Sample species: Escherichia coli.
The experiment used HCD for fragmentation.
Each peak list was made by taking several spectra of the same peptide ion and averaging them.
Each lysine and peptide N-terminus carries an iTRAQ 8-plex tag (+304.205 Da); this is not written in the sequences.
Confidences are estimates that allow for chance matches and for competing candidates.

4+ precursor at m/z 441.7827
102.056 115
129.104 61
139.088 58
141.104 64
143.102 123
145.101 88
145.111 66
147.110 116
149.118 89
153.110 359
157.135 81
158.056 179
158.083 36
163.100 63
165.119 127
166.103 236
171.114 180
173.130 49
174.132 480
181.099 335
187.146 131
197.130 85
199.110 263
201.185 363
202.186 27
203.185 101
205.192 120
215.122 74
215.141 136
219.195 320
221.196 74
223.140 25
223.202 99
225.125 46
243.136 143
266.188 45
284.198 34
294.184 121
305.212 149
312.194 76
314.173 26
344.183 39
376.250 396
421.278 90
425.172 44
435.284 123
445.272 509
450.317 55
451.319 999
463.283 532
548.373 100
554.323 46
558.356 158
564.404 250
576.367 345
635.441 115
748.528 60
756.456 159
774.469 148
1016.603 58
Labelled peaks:
ion	m/z
y(1) +K	451.319
y(2) +L	564.404
y(3) +A	635.441
y(4) +L	748.528
b(1) +A	376.250
b(2) +S	463.283
b(3) +L	576.367
b(5) +PT	774.469
b(7) +IE	1016.603
b(2)-H2O	445.272
b(3)-H2O	558.356
b(5)-H2O	756.456
a(2)	435.284
a(3)	548.373
int(PT-CO)	171.114
int(PT-H2O)	181.099
int(TI-CO)	187.146
int(TI-H2O)	197.130
int(PT)	199.110
int(TI)	215.141
int(IE-H2O)	225.125
int(IE)	243.136
int(LPT-H2O)	294.184
int(LPT)	312.194
int(ELA)	314.173
int(TIE)	344.183
int(PTIEL)	554.323
immonium E	102.056
cleaved tag	305.212
Sequence: ASLPTIELALK [high]
Cleavages seen: 8 of 10
Protein match: Phosphoglycerate kinase (pgk, P0A799)
Organism: Escherichia coli
Residues the ladder does not order: P4-T5, I6-E7